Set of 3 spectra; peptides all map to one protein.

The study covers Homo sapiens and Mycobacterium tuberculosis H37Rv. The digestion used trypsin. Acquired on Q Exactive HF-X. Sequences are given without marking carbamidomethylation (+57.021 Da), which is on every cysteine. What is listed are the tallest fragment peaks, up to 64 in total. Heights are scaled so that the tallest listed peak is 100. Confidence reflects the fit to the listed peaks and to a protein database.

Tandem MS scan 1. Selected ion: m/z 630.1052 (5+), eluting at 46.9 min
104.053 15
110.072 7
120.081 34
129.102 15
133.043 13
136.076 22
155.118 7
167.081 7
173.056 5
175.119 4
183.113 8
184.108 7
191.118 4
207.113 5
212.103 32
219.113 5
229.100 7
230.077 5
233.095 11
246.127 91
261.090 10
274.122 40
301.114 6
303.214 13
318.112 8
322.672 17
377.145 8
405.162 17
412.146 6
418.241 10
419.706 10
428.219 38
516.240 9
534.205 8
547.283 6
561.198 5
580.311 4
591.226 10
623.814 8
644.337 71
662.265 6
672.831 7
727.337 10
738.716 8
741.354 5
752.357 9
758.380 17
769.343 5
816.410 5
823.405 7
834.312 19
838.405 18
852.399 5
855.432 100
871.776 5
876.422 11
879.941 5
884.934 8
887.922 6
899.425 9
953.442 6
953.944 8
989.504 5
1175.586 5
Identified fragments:
mz,ion
303.214,y2 +RK
418.241,y3 +D
547.283,y4 +E
644.337,y5 +P
322.672,y5++
758.380,y6 +N
855.432,y7 +P
428.219,y7++
672.831,y11++
816.410,y14++ +STV
884.934,y15++ +H
738.716,y19+++
871.776,y24+++
274.122,b2 +CL
405.162,b3 +M
534.205,b4 +E
591.226,b5 +G
662.265,b6 +A
834.312,b8 +GD
852.399,b16++
129.102,y1-H2O
741.354,y6-NH3
838.405,y7-NH3
419.706,y7-NH3++
876.422,y15-NH3++
989.504,y17-H2O++
133.043,a1
246.127,a2
173.056,int(GD)
184.108,int(PN-CO)
191.118,int(AF-CO)
212.103,int(PN)
219.113,int(AF)
230.077,int(DN)
233.095,int(ME-CO)
261.090,int(ME)
301.114,int(GAGD)
318.112,int(MEG)
377.145,int(FDN)
104.053,Imm-M
110.072,Imm-H
120.081,Imm-F
What it could be:
#1 CLMEGAGDVAFVKHSTVFDNLPNPEDRK, secure

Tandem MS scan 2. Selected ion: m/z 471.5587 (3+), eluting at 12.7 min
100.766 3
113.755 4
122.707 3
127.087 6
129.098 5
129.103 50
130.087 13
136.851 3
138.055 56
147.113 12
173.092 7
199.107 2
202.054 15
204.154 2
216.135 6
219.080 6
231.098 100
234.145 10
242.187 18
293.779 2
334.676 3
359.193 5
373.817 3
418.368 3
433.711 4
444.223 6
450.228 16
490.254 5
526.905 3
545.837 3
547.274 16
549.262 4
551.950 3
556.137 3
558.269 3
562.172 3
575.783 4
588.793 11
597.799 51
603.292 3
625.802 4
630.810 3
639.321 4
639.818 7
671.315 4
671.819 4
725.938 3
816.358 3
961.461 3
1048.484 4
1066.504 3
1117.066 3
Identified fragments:
mz,ion
147.113,y1 +K
234.145,y2 +S
433.711,y7++
490.254,y8++ +L
547.274,y9++ +N
597.799,y10++ +T
671.315,y11++ +M(+15.99)
219.080,b2 +AM(+15.99)
129.103,y1-H2O
130.087,y1-NH3
216.135,y2-H2O
588.793,y10-H2O++
639.321,y11-CH4SO++
450.228,precursor-CH4SO+++
639.818,y11-CH4SO++ isotope
671.819,y11++ isotope
What it could be:
#1 AM(+15.99)TNLRQCSTSK, secure

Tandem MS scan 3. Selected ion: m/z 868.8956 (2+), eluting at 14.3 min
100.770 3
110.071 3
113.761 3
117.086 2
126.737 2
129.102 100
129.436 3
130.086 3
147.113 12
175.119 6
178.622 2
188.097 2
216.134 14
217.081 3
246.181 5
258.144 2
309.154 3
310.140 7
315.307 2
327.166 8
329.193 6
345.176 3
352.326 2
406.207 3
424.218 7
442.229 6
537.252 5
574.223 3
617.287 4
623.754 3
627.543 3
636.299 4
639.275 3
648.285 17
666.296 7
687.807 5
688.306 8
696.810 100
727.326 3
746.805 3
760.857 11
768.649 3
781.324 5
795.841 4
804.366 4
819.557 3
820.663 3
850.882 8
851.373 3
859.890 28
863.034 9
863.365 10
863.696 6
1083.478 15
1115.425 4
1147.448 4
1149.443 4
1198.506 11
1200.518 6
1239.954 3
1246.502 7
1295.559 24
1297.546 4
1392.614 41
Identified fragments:
mz,ion
147.113,y1 +K
246.181,y2 +V
537.252,y4 +CM
666.296,y5 +E
781.324,y6 +D
1083.478,y9 +SSK
1198.506,y10 +D
1295.559,y11 +P
648.285,y11++
1392.614,y12 +P
696.810,y12++
760.857,y13++ +K
804.366,y14++ +S
217.081,b2 +ES
345.176,b3 +K
442.229,b4 +P
795.841,b14++
129.102,y1-H2O
130.086,y1-NH3
639.275,y11-H2O++
687.807,y12-H2O++
327.166,b3-H2O
424.218,b4-H2O
636.299,b6-H2O
859.890,precursor-H2O++
216.134,int(SK)
310.140,int(PPD)
688.306,y12-H2O++ isotope
What it could be:
#1 ESKPPDSSKDECMVK, secure

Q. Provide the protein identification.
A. Serotransferrin (TF, Q29443, Bos taurus).

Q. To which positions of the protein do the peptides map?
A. CLMEGAGDVAFVKHSTVFDNLPNPEDRK (217-244), ESKPPDSSKDECMVK (351-365), AMTNLRQCSTSK (683-694).

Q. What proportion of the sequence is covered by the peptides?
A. 55 of the 704 residues, or 8%.